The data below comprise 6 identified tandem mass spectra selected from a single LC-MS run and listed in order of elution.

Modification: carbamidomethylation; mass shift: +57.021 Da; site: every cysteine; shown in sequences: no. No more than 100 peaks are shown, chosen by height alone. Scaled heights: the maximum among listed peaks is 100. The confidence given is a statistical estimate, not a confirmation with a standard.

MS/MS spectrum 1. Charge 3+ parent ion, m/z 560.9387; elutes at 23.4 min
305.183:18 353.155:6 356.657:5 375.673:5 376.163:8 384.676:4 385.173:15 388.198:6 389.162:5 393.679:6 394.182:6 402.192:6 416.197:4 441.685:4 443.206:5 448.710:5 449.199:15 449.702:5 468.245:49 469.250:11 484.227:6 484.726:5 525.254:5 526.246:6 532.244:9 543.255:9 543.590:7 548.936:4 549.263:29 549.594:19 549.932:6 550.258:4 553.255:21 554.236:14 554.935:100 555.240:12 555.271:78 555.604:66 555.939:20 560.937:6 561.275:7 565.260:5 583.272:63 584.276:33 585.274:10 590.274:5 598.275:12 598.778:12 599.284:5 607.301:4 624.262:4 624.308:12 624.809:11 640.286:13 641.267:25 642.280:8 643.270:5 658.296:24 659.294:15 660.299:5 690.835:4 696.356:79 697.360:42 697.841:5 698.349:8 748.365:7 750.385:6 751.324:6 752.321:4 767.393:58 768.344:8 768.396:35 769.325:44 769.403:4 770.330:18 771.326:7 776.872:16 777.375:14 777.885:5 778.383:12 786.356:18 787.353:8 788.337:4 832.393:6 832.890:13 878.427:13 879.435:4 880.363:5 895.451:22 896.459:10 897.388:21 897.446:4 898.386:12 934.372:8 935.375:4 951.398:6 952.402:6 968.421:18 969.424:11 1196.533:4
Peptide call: QGTFHSQQALDYGTK (prob. 99%)
Modifications: none
Monoisotopic mass: 1679.7903 Da
Intensity explained: 81%
Observed mass: 1679.794 Da
Order taken from the database: H5-S6, G13-K15
Annotated peaks:
- 305.183: y3
- 353.155: internal HSQ
- 384.676: b7-H2O++
- 385.173: b7-NH3++
- 393.679: b7++
- 394.182: b7++ iso1
- 416.197: b4-H2O
- 443.206: internal GTFH
- 448.710: b8-H2O++
- 449.199: b8-NH3++
- 449.702: b8-NH3++ iso1
- 468.245: y4
- 469.250: y4 iso1
- 484.227: b9-H2O++
- 484.726: b9-H2O++ iso1
- 553.255: b5-H2O
- 554.236: b5-NH3
- 554.935: precursor-H2O+++
- 555.271: precursor-H2O+++ iso1
- 555.604: precursor-H2O+++ iso2
- 555.939: precursor-H2O+++ iso3
- 560.937: precursor+++
- 561.275: precursor+++ iso1
- 565.260: y5-H2O
- 583.272: y5
- 584.276: y5 iso1
- 585.274: y5 iso2
- 598.275: b11-H2O++
- 598.778: b11-NH3++
- 599.284: b11-NH3++ iso1
- 624.308: y11++
- 624.809: y11++ iso1
- 640.286: b6-H2O
- 641.267: b6-NH3
- 658.296: b6
- 659.294: b6 iso1
- 660.299: b6 iso2
- 696.356: y6
- 697.360: y6 iso1
- 697.841: y12++
- 748.365: y13++
- 767.393: y7
- 768.344: b7-H2O
- 768.396: y7 iso1
- 769.325: b7-NH3
- 769.403: y7 iso2
- 770.330: b7-NH3 iso1
- 776.872: y14++
- 777.375: y14++ iso1
- 786.356: b7
- 787.353: b7 iso1
- 878.427: y8-NH3
- 879.435: y8-NH3 iso1
- 895.451: y8
- 896.459: y8 iso1
- 897.388: b8-NH3
- 898.386: b8-NH3 iso1
- 968.421: b9-NH3
- 969.424: b9-NH3 iso1
- 1196.533: b11-NH3

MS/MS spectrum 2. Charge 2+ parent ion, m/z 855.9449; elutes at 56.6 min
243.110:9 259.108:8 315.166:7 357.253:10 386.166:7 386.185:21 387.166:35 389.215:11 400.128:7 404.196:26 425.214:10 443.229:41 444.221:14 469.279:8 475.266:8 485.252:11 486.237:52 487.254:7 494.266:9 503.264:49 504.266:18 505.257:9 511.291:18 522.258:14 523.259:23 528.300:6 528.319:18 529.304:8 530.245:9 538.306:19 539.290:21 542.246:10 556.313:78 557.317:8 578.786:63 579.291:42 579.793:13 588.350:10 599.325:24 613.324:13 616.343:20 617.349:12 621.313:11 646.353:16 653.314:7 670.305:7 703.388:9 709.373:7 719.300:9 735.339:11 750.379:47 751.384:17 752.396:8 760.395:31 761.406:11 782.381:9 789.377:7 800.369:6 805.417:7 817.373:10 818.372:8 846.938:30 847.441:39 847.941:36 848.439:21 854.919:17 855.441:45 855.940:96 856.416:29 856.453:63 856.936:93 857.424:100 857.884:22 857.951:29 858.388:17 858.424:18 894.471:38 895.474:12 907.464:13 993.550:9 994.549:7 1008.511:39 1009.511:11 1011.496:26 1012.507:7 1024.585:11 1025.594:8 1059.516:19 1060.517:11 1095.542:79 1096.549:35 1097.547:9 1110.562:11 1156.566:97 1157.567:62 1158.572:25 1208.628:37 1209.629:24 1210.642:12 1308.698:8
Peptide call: QFQVISTFNSGNQLK (prob. 99%)
Modifications: none
Monoisotopic mass: 1709.8737 Da
Intensity explained: 36%
Observed mass: 1709.875 Da
Order taken from the database: Q1-Q3, S10-K15
Annotated peaks:
- 259.108: b2-NH3
- 386.185: b3-H2O
- 387.166: b3-NH3
- 404.196: b3
- 475.266: a4
- 485.252: b4-H2O
- 486.237: b4-NH3
- 503.264: b4
- 504.266: b4 iso1
- 588.350: a5
- 599.325: b5-NH3
- 616.343: b5
- 617.349: b5 iso1
- 646.353: y6
- 709.373: y13-H2O++
- 760.395: y7
- 846.938: precursor-H2O++
- 847.441: precursor-NH3++
- 847.941: precursor-NH3++ iso1
- 848.439: precursor-NH3++ iso2
- 855.940: precursor++
- 907.464: y8
- 1008.511: y9
- 1009.511: y9 iso1
- 1095.542: y10
- 1096.549: y10 iso1
- 1097.547: y10 iso2
- 1208.628: y11
- 1209.629: y11 iso1
- 1210.642: y11 iso2

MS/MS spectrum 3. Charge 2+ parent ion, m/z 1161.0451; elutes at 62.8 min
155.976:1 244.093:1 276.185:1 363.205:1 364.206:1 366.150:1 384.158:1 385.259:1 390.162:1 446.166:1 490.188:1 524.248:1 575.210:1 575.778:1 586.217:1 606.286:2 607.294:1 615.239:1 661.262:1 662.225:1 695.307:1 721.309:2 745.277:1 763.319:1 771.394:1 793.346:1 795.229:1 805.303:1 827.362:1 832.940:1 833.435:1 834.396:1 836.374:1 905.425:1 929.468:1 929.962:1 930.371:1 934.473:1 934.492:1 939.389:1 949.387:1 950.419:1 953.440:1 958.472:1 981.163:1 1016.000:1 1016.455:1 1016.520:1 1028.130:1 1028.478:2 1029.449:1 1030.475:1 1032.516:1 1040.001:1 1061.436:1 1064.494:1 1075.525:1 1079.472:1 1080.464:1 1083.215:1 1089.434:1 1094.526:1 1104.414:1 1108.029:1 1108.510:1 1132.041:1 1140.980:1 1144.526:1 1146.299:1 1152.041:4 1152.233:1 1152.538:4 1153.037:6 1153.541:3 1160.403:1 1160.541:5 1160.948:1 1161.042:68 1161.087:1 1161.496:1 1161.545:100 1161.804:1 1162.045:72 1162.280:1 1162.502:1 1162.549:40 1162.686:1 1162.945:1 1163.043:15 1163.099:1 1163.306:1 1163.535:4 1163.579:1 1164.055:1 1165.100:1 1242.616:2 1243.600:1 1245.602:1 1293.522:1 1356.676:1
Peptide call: ENYGQSTWITLGHLDQDSTR (prob. 90%)
Modifications: none
Monoisotopic mass: 2320.0720 Da
Intensity explained: 82%
Observed mass: 2320.076 Da
Order taken from the database: E1-N2, Y3-G4, Q5-T7, W8-I9, T10-L11, G12-H13, Q16-D17, S18-R20
Annotated peaks:
- 244.093: b2
- 363.205: y3
- 446.166: b4-H2O
- 575.210: b5-NH3
- 606.286: y5
- 607.294: y5 iso1
- 661.262: b6-H2O
- 721.309: y6
- 771.394: y13++
- 834.396: y7
- 929.468: y16++
- 929.962: y16++ iso1
- 949.387: b8-NH3
- 953.440: y8-H2O
- 1028.478: y9
- 1030.475: y18-H2O++
- 1079.472: b9
- 1152.041: precursor-H2O++
- 1152.538: precursor-H2O++ iso1
- 1153.037: precursor-H2O++ iso2
- 1153.541: precursor-H2O++ iso3
- 1161.042: precursor++
- 1161.545: precursor++ iso1
- 1162.045: precursor++ iso2
- 1162.549: precursor++ iso3
- 1242.616: y11

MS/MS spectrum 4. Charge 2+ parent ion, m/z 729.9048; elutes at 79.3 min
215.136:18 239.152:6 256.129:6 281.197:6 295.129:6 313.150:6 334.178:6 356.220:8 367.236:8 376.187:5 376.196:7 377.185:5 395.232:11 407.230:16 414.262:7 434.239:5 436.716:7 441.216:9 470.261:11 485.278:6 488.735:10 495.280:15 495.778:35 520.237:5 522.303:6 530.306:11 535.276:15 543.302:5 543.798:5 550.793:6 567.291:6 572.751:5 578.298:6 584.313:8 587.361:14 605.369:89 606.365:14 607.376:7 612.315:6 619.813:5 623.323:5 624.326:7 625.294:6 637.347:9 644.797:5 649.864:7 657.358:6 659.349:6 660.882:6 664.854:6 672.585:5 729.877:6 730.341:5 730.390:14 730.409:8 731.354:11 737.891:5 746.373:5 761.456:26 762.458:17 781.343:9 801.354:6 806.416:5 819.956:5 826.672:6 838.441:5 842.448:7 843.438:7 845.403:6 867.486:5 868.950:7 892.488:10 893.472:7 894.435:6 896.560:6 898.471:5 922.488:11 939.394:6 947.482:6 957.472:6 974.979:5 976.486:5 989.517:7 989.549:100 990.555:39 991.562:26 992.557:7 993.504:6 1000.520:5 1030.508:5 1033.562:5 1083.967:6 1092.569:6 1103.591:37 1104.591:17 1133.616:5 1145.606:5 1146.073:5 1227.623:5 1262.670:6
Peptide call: EILNPMGVPLTFK (prob. 95%)
Modifications: none
Monoisotopic mass: 1457.7952 Da
Intensity explained: 44%
Observed mass: 1457.795 Da
Order taken from the database: E1-L3, G7-V8, P9-L10, T11-K13
Annotated peaks:
- 215.136: a2
- 356.220: b3
- 367.236: internal GVPL
- 395.232: y3
- 470.261: b4
- 495.280: y9++
- 543.302: y10-H2O++
- 587.361: y5-H2O
- 605.369: y5
- 761.456: y7
- 762.458: y7 iso1
- 892.488: y8
- 989.549: y9
- 990.555: y9 iso1
- 991.562: y9 iso2
- 992.557: y9 iso3
- 1103.591: y10
- 1104.591: y10 iso1

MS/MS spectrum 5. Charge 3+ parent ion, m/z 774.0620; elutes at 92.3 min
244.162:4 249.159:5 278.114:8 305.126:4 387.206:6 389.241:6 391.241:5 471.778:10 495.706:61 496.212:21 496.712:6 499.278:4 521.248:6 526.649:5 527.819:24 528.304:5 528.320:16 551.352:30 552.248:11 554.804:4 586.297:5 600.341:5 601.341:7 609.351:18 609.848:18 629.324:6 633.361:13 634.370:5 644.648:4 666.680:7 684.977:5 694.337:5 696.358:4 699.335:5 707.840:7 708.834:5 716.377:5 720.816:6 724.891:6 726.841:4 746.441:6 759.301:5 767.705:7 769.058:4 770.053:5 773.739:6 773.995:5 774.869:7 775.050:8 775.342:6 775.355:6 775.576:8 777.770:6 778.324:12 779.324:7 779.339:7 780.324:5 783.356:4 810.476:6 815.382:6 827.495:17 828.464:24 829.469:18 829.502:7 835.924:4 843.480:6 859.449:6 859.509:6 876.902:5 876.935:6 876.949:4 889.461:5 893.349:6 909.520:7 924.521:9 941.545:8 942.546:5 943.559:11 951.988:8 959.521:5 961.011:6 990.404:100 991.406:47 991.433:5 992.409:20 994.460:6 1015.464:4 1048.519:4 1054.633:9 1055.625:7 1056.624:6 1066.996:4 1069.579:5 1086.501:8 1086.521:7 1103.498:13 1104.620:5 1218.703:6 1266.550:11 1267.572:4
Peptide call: VQYPLNLILYIPDGCGTNNR (prob. 90%)
Modifications: only the fixed ones
Monoisotopic mass: 2319.1682 Da
Intensity explained: 44%
Observed mass: 2319.164 Da
Order taken from the database: V1-L7, G14-R20
Annotated peaks:
- 495.706: y9++
- 496.212: y9++ iso1
- 496.712: y9++ iso2
- 551.352: internal PLNLI
- 552.248: y10++
- 778.324: y7
- 779.324: y7 iso1
- 780.324: y7 iso2
- 828.464: b7
- 829.469: b7 iso1
- 893.349: y8
- 924.521: b8-NH3
- 941.545: b8
- 942.546: b8 iso1
- 990.404: y9
- 991.406: y9 iso1
- 992.409: y9 iso2
- 1054.633: b9
- 1103.498: y10
- 1266.550: y11

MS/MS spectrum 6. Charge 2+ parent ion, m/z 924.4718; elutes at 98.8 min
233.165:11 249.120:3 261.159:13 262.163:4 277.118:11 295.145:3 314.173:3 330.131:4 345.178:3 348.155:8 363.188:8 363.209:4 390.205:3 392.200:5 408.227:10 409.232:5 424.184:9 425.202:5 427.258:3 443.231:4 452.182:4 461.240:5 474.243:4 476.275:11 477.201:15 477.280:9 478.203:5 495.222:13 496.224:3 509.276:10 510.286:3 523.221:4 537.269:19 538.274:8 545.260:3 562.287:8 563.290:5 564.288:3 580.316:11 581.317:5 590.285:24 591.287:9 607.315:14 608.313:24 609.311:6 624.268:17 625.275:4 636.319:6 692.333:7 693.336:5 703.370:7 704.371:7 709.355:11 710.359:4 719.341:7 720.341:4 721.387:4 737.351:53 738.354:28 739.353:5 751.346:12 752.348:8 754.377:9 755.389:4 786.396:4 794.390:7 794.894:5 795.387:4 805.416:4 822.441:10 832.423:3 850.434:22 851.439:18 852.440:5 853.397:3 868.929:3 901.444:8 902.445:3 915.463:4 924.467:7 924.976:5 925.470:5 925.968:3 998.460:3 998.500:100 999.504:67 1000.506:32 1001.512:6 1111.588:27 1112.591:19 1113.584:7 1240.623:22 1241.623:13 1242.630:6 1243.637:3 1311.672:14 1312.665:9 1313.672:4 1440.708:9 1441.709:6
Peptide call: LFFEAELPFFMLDTK (prob. 99%)
Modifications: none
Monoisotopic mass: 1846.9215 Da
Intensity explained: 85%
Observed mass: 1846.929 Da
Order taken from the database: L1-F2, D13-K15
Annotated peaks:
- 233.165: a2
- 261.159: b2
- 262.163: b2 iso1
- 277.118: internal FE
- 295.145: internal FF
- 314.173: internal AEL
- 330.131: internal EAE
- 345.178: y3-H2O
- 348.155: internal FEA
- 363.188: y3
- 392.200: internal PFF
- 408.227: b3
- 409.232: b3 iso1
- 424.184: internal FFE
- 476.275: y4
- 477.201: internal FEAE
- 478.203: internal FEAE iso1
- 495.222: internal FFEA
- 496.224: internal FFEA iso1
- 509.276: a4
- 537.269: b4
- 538.274: b4 iso1
- 580.316: a5
- 581.317: a5 iso1
- 590.285: y5-NH3
- 591.287: y5-NH3 iso1
- 607.315: y5
- 608.313: b5
- 609.311: b5 iso1
- 636.319: internal PFFML
- 709.355: a6
- 710.359: a6 iso1
- 719.341: b6-H2O
- 720.341: b6-H2O iso1
- 737.351: b6
- 738.354: b6 iso1
- 739.353: b6 iso2
- 751.346: internal PFFMLD
- 752.348: internal PFFMLD iso1
- 754.377: y6
- 794.390: y13++
- 794.894: y13++ iso1
- 822.441: a7
- 832.423: b7-H2O
- 850.434: b7
- 851.439: b7 iso1
- 852.440: b7 iso2
- 901.444: y7
- 902.445: y7 iso1
- 915.463: precursor-H2O++
- 924.467: precursor++
- 924.976: precursor++ iso1
- 925.470: precursor++ iso2
- 925.968: precursor++ iso3
- 998.500: y8
- 999.504: y8 iso1
- 1000.506: y8 iso2
- 1001.512: y8 iso3
- 1111.588: y9
- 1112.591: y9 iso1
- 1240.623: y10
- 1241.623: y10 iso1
- 1242.630: y10 iso2
- 1243.637: y10 iso3
- 1311.672: y11
- 1312.665: y11 iso1
- 1313.672: y11 iso2
- 1440.708: y12
- 1441.709: y12 iso1

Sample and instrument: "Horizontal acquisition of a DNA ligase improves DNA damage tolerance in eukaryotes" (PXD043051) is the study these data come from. Biological source: Adineta vaga. Enzyme: trypsin. Run on timsTOF Pro.